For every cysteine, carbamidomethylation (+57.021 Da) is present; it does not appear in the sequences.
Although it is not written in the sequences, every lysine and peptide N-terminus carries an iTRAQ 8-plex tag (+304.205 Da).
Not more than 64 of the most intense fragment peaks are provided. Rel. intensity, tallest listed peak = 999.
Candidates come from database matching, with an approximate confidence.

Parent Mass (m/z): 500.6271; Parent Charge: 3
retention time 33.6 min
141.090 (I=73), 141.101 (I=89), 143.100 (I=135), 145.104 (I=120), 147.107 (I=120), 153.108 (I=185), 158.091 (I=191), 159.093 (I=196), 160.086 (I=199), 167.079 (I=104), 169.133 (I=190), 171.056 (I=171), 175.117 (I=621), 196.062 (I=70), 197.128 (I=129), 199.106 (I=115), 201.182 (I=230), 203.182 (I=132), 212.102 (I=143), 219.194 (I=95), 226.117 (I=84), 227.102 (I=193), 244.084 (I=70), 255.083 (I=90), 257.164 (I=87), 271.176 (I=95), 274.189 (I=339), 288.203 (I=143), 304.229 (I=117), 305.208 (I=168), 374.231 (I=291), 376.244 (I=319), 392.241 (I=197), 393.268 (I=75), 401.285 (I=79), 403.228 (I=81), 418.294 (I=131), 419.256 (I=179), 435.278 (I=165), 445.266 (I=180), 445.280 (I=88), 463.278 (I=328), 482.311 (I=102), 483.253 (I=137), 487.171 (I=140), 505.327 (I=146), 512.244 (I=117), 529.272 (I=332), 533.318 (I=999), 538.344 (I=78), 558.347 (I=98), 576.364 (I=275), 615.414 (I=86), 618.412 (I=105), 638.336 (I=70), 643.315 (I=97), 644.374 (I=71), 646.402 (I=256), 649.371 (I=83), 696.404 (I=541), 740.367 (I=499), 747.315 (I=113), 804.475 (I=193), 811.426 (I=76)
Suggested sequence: ASLLDPVPEVR
Posterior probability: 0.99
Other contenders: none
Elemental formula: C60[13C]7H114N17[15N]O20
Monoisotopic mass: 1498.8662 Da
Mass error: -4.5 ppm
Protein match: Stalled ribosome sensor GCN1 (Gcn1, E9PVA8)
Location: 1664-1674
Protein's organism: Mus musculus
Observed mass: 1498.859 Da
Order taken from the database: P6-P8
Fragment assignments: y1-17 = 158.091, y1 = 175.117, y2-17 = 257.164, y2 = 274.189, b1 = 376.244, y3 = 403.228, a2 = 435.278, b2-18 = 445.266, b2 = 463.278, y4-17 = 483.253, b3-18 = 558.347, b3 = 576.364, y6 = 696.404, b5 = 804.475, y7 = 811.426

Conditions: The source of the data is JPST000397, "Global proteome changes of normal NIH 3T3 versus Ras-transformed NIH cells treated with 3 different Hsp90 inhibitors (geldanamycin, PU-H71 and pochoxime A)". Source species: Mus musculus. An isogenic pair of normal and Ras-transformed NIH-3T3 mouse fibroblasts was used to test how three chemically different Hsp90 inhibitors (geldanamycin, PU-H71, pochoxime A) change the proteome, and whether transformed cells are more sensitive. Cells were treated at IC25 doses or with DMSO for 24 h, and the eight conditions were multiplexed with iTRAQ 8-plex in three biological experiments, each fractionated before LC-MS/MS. Conditions of this sample: material: cultured fibroblast cells; time: 24 h treatment; medium: DMEM with 10% fetal bovine serum; mixed in run: normal NIH-3T3 and Ras-transformed NIH-3T3 cells treated with vehicle (DMSO), geldanamycin, PU-H71 or pochoxime A. Protein digestion was performed with trypsin. Instrument of acquisition: TripleTOF 5600.